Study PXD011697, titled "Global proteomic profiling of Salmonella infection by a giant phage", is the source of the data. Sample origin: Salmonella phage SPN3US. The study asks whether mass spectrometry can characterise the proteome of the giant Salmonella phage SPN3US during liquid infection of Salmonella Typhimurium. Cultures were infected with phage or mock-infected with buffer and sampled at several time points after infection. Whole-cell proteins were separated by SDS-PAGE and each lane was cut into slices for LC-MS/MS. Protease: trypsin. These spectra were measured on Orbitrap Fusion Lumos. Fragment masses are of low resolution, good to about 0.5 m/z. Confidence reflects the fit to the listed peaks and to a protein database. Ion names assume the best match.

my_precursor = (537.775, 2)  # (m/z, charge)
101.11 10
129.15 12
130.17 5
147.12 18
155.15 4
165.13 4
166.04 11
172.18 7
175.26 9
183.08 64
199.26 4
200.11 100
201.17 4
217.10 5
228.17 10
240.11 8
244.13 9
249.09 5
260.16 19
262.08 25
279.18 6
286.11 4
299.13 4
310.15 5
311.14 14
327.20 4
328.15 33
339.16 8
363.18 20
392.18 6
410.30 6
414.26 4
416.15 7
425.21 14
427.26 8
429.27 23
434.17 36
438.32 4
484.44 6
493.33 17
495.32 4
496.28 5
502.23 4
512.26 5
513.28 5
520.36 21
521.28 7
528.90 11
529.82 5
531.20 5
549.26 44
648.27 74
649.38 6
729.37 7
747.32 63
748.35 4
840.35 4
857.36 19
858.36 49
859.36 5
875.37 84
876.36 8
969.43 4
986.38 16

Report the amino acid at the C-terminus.
Lysine, symbol K.

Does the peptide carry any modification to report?
No modifications to list.

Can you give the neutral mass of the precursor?
Result 1073.535 Da; calc: (m/z − 1.00728) × 2.

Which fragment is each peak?
147.12 y1
262.08 y2
363.18 y3
434.17 y4
549.26 y5
648.27 y6
747.32 y7
875.37 y8
438.32 y8++
502.23 y9++
200.11 b2
328.15 b3
427.26 b4
129.15 y1-H2O
244.13 y2-H2O
416.15 y4-H2O
531.20 y5-H2O
729.37 y7-H2O
857.36 y8-H2O
858.36 y8-NH3
429.27 y8-H2O++
986.38 y9-NH3
493.33 y9-H2O++
183.08 b2-NH3
310.15 b3-H2O
311.14 b3-NH3
410.30 b4-NH3
172.18 a2
528.90 precursor-H2O++
649.38 y6 iso1
748.35 y7 iso1
859.36 y8-NH3 iso1
876.36 y8 iso1

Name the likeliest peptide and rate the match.
1. AQQVVDATDK, probability 99%

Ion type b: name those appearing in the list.
b2, b3 and b4.

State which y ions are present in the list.
y1, y2, y3, y4, y5, y6, y7, y8 and y9.